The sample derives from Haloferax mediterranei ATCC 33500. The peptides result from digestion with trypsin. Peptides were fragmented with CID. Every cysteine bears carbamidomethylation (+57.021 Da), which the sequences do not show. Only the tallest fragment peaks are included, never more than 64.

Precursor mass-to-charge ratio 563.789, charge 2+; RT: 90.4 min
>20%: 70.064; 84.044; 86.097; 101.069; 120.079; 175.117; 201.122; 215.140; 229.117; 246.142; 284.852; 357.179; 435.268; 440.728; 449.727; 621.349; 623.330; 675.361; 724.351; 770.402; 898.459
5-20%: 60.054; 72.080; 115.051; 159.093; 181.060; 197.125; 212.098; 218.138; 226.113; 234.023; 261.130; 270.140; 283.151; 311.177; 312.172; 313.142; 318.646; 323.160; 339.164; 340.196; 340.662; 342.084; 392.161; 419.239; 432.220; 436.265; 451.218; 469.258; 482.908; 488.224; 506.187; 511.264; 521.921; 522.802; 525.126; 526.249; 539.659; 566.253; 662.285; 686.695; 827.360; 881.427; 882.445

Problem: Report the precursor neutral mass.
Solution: Result 1125.563 Da; calc: (m/z − 1.00728) × 2.

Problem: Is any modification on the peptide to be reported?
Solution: No.

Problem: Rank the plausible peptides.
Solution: {"DLQFGFMLR": "99%"}

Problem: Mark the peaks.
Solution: 201.122 is a2; 101.069 is immonium Q; 623.330 is y5; 770.402 is y6; 86.097 is immonium L/I; 120.079 is immonium F; 449.727 is y7²⁺; 898.459 is y7; 229.117 is b2; 357.179 is b3; 84.044 is immonium Q-NH3; 175.117 is y1; 881.427 is y7-NH3; 419.239 is y3; 312.172 is y5²⁺; 339.164 is b3-H2O

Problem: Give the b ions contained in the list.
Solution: b2 and b3.

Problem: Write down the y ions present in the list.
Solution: y1, y3, y5, y6 and y7.

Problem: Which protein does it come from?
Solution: Cytochrome B6 (petB, I3R2S4), residues 124 to 132.

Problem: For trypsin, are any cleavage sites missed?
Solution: No missed cleavages.